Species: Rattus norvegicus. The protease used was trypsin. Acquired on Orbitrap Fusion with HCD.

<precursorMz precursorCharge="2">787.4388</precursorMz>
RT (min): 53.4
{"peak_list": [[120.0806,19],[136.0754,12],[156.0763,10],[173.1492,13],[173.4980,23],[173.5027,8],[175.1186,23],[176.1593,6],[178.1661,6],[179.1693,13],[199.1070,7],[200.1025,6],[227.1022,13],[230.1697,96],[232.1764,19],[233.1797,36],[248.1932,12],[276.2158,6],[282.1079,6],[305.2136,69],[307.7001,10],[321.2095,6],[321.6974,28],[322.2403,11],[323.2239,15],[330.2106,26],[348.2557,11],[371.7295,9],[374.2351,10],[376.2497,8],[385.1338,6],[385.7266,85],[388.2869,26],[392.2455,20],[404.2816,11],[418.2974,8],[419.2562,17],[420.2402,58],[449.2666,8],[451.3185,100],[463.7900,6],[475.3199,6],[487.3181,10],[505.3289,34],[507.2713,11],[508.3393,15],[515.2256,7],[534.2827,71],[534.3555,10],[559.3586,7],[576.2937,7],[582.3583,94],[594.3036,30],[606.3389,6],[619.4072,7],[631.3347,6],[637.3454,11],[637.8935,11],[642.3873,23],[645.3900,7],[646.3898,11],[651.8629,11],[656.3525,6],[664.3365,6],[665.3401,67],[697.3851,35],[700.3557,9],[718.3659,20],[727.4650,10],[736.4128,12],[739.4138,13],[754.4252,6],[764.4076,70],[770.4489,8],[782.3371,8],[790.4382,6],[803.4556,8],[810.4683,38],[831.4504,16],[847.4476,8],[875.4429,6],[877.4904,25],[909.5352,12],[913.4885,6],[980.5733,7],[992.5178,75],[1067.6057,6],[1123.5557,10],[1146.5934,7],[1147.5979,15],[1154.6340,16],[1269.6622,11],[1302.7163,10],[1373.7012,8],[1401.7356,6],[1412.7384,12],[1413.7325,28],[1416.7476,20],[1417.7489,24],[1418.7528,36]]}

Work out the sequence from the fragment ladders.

The precursor has m/z 787.4388 and charge 2+, which gives a neutral mass of 1572.863 Da.

y series (read from the C-terminus; start 19.018, water plus a proton):
y1 451.3185: +432.3007 = K(+304.21)
y2 582.3583: +131.0398 = M
y3 697.3851: +115.0268 = D
y4 810.4683: +113.0832 = L/I
y5 909.5352: +99.0669 = V
y6 980.5733: +71.0381 = A
y7 1067.6057: +87.0324 = S
y8 1154.6340: +87.0283 = S
Difference between MH+ and the last y ion: 419.24 = D with the terminal +304.21

The b-ion series, read from the N-terminus, with a start of 1.007 (one proton):
b1 420.2402: +419.2329 = D with the terminal +304.21
b2 507.2713: +87.0311 = S
b3 594.3036: +87.0323 = S
b4 665.3401: +71.0365 = A
b5 764.4076: +99.0675 = V
b6 877.4904: +113.0828 = L/I
b7 992.5178: +115.0274 = D
b8 1123.5557: +131.0379 = M
Gap between the last b ion and the whole peptide (MH+, less water): 432.30 = K(+304.21)

Calculated mass 1572.868 Da; matched peptide (tmtpro)-DSSAVLDMK(tmtpro). The mass differences alone cannot distinguish L from I.

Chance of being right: 99%
What each peak is:
451.3185 y1
582.3583 y2
697.3851 y3
810.4683 y4
909.5352 y5
980.5733 y6
1067.6057 y7
1154.6340 y8
420.2402 b1
507.2713 b2
594.3036 b3
665.3401 b4
764.4076 b5
877.4904 b6
992.5178 b7
1123.5557 b8
576.2937 b3-H2O
392.2455 a1
637.3454 a4
736.4128 a5
305.2136 cleaved tag